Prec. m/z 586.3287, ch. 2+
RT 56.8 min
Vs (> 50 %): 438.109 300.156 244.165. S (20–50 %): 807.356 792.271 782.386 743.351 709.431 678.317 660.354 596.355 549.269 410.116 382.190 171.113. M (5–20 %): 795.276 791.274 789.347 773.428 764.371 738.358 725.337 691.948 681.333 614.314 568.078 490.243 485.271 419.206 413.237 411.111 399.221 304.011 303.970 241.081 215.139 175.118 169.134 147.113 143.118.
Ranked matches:
1. VAEVLGIAPM[Oxidation]R	very strong
Formula: C51H90N14O15S
Calculated monoisotopic mass: 1170.6431 Da
Precursor mass error: -0.2 ppm
Intensity explained: 27%
Cleavages seen: 7 of 10
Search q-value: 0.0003
Organism: Danio rerio
Interpreted peaks: 300.156 b3, 660.354 y6, 709.431 y7-CH4SO, 171.113 b2, 773.428 y7, 490.243 y4, 419.206 y3, 175.118 y1, 143.118 a2, 399.221 b4, 413.237 internal AEVL

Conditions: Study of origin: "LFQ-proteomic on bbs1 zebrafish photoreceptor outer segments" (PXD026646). The sample is from Danio rerio. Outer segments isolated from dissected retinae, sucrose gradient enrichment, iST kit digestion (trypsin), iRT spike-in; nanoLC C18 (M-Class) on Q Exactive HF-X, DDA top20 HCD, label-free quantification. Conditions of this sample: material: photoreceptor outer segments (retina); genotype: bbs1 knockout; time: adult, 5 months; extract: sucrose gradient enriched outer segments. Proteins were digested with trypsin. For these spectra the fragmentation method was HCD.